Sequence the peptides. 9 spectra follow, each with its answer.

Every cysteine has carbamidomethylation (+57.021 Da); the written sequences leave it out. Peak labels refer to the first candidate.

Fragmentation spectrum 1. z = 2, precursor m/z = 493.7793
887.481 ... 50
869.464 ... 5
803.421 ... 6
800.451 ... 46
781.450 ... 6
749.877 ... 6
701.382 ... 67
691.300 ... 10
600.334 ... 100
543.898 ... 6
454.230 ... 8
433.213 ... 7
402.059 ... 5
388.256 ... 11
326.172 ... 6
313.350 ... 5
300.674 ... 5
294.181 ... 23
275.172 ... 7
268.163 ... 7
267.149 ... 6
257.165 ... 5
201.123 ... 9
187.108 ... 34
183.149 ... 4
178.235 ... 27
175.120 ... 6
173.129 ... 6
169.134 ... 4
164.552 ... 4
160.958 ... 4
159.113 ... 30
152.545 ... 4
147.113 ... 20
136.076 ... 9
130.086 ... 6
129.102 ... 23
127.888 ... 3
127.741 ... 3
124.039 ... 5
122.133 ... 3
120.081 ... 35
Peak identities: 600.33 y5 | 701.38 y6 | 887.48 y8 | 800.45 y7 | 187.11 b2 | 159.11 a2 | 129.10 y1-H2O | 147.11 y1 | 388.26 y3 | 201.12 internal VT | 454.23 internal PDLQ | 268.16 b3-H2O | 275.17 y2 | 173.13 internal VT-CO | 130.09 y1-NH3 | 326.17 internal PDL | 869.46 y8-H2O | 300.67 y5(2+)
Best hit: VSVTPDLQK
Estimated probability: 99%
Theoretical neutral mass: 985.5444 Da
Share of listed intensity explained: 69%

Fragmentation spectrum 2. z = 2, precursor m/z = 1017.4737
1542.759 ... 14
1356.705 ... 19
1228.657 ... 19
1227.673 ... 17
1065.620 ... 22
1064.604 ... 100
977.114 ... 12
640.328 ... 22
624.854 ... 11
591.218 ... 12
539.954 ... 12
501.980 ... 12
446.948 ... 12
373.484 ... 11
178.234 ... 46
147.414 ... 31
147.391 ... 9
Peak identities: 1064.60 y9 | 640.33 y5 | 1356.71 y11 | 1227.67 y10 | 1542.76 y13
Best hit: ADMSSGEEYPTLLHWAAR
Estimated probability: 90%
Theoretical neutral mass: 2032.9313 Da
Share of listed intensity explained: 45%

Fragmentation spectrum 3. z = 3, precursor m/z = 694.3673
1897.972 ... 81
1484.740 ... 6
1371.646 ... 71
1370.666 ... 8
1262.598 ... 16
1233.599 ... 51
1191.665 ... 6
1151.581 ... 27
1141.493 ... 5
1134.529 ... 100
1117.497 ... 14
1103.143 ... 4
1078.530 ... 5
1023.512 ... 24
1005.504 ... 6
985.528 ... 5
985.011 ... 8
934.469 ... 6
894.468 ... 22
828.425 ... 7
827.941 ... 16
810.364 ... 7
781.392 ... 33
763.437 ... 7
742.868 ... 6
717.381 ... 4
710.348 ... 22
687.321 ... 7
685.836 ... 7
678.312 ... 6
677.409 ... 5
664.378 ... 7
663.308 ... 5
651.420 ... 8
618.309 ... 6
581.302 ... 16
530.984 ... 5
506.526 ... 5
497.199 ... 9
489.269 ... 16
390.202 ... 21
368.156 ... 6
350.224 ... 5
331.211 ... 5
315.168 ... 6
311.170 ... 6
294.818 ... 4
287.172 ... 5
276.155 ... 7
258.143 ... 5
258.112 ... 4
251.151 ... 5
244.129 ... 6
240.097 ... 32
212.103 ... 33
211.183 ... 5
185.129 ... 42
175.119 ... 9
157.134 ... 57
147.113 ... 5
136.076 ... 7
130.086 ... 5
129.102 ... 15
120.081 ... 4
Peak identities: 1134.53 y11 | 157.13 a2 | 1233.60 y12 | 185.13 b2 | 894.47 b19-H2O(2+) | 390.20 y3 | 489.27 y4 | 129.10 y1-H2O | 1117.50 y11-NH3 | 1370.67 y13 | 685.84 y13(2+) | 276.16 y2 | 828.43 y7-H2O | 311.17 b4-H2O | 315.17 internal ASGV | 618.31 y5 | 244.13 internal SGV | 258.14 y2-H2O | 147.11 y1 | 130.09 y1-NH3 | 717.38 y6
Best hit: LASGVAVLHVGGSSEVEVNEK
Estimated probability: 99%
Theoretical neutral mass: 2080.0800 Da
Share of listed intensity explained: 42%

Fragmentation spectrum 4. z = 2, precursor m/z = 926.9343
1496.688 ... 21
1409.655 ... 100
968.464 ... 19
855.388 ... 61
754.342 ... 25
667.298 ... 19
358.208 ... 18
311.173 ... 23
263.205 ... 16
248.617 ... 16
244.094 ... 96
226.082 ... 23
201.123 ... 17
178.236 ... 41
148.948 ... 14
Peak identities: 1409.66 y13 | 244.09 b2 | 855.39 y8 | 754.34 y7 | 226.08 b2-H2O | 1496.69 y14 | 968.46 y9 | 667.30 y6 | 201.12 internal IS
Best hit: ENISPENTLTSSMSNTK
Estimated probability: 90%
Theoretical neutral mass: 1851.8520 Da
Share of listed intensity explained: 75%

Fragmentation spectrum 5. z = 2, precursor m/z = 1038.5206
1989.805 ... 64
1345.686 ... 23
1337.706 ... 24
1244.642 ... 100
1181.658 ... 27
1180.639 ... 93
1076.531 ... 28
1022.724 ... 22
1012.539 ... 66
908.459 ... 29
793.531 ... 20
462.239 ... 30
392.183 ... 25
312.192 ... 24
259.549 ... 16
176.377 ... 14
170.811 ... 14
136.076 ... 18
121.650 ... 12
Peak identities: 1244.64 y12 | 1180.64 y12-CH4SO | 462.24 y4 | 908.46 y8 | 392.18 b3 | 312.19 internal PIT | 1345.69 y13 | 136.08 Y immonium
Best hit: LYDEPITPAPAPFTTPAM[Oxidation]K
Estimated probability: 90%
Theoretical neutral mass: 2075.0285 Da
Share of listed intensity explained: 53%

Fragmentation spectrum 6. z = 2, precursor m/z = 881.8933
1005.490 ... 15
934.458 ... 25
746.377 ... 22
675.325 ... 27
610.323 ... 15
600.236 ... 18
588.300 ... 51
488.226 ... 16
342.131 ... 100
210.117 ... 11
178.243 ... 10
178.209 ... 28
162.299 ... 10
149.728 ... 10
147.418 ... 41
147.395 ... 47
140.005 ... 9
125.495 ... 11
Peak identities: 342.13 internal PED | 588.30 y6 | 675.33 y7 | 934.46 y10 | 746.38 y8 | 600.24 b5 | 1005.49 y11
Best hit: [Gln->pyro-Glu]-QFPEDASATSASPAADKS
Estimated probability: 90%
Theoretical neutral mass: 1761.7693 Da
Share of listed intensity explained: 55%

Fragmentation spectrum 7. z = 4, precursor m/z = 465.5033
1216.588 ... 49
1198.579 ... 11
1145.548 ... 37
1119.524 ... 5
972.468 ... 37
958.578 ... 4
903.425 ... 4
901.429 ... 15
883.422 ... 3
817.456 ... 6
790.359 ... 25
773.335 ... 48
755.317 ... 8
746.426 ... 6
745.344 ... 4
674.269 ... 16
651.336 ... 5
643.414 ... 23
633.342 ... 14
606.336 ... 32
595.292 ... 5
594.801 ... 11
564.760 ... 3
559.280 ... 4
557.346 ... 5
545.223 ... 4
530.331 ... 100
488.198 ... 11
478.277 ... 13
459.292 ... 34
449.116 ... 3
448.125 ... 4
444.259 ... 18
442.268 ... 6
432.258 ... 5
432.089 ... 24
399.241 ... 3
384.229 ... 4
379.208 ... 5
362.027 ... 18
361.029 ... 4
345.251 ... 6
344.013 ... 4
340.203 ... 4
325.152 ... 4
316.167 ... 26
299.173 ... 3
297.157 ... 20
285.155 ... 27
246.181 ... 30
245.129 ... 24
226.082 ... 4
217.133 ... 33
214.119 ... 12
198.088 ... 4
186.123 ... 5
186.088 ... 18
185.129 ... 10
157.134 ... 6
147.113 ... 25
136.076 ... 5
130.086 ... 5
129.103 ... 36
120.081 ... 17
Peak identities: 530.33 y5 | 1216.59 b11 | 773.34 b7 | 1145.55 b10 | 129.10 y1-H2O | 459.29 y4 | 217.13 internal PF-CO | 246.18 y2 | 285.16 internal ANV | 316.17 internal PFA | 147.11 y1 | 245.13 internal PF | 643.41 y6 | 444.26 internal KPFA | 186.09 internal AN | 120.08 F immonium | 674.27 b6 | 901.43 b8 | 214.12 internal NV | 488.20 b4 | 1198.58 b11-H2O | 185.13 internal AL | 755.32 b7-H2O | 442.27 y4-NH3 | 345.25 y3 | 157.13 internal AL-CO | 186.12 internal NV-CO | 130.09 y1-NH3 | 545.22 b5 | 958.58 y9 | 299.17 internal LAN | 883.42 b8-H2O | 564.76 b10-NH3(2+)
Best hit: KDEDGEVKPFALANVVK
Estimated probability: 99%
Theoretical neutral mass: 1857.9836 Da
Share of listed intensity explained: 70%

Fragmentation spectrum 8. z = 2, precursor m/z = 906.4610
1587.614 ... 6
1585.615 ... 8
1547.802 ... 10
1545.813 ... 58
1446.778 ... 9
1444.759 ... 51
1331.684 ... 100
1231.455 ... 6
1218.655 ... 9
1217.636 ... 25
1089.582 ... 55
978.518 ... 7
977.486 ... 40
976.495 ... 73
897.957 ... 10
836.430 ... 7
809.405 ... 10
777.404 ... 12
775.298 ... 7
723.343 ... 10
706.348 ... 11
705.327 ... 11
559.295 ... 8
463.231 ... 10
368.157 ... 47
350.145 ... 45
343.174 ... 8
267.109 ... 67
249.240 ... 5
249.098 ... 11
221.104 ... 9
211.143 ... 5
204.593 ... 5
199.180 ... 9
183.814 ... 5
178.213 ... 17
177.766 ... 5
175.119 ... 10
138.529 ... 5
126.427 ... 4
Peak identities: 1331.68 y14 | 976.50 y11 | 267.11 b2 | 1545.81 y16 | 1089.58 y12 | 1444.76 y15 | 368.16 b3 | 350.15 b3-H2O | 1217.64 y13 | 777.40 y8 | 705.33 b6-H2O | 249.10 b2-H2O | 723.34 b6 | 897.96 precursor-NH3(2+) | 463.23 b4-H2O | 175.12 y1 | 343.17 y3-NH3 | 559.30 y6 | 836.43 b7
Best hit: EHTLNQLAGAAFGAAGQR
Estimated probability: 99%
Theoretical neutral mass: 1810.9074 Da
Share of listed intensity explained: 76%

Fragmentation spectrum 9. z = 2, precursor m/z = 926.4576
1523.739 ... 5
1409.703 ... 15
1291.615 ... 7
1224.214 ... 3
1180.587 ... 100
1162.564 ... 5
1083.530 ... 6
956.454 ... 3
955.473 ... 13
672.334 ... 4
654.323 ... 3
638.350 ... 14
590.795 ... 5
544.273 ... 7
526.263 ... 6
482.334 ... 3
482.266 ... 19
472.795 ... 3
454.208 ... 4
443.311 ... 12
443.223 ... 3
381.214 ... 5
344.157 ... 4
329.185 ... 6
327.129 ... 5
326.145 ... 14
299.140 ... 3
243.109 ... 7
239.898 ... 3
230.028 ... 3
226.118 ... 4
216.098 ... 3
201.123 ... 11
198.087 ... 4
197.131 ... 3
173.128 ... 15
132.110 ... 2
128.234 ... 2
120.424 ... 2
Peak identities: 1180.59 y11 | 482.27 y4 | 173.13 a2 | 1409.70 y13 | 326.15 internal QNT-H2O | 638.35 y6 | 955.47 y9 | 201.12 b2 | 544.27 b5 | 243.11 internal QN | 1291.62 y12-NH3 | 1083.53 y10 | 526.26 b5-H2O | 329.19 b3 | 1162.56 y11-H2O | 590.80 y11(2+) | 1523.74 y14 | 381.21 y3 | 344.16 internal QNT | 226.12 internal QP | 672.33 b6 | 198.09 internal NT-H2O | 654.32 b6-H2O | 216.10 internal NT | 443.22 b4
Best hit: SLQNTQPQSTEGVTYAK
Estimated probability: 99%
Theoretical neutral mass: 1850.9010 Da
Share of listed intensity explained: 85%

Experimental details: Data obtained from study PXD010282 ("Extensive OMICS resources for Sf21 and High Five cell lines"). Species listed for the study: Spodoptera frugiperda and Trichoplusia ni. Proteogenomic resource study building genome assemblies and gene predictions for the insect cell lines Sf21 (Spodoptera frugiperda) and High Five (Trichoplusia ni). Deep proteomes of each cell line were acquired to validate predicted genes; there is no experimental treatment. Protein cleavage by trypsin. Note that fragments of known charge are reported as if singly charged.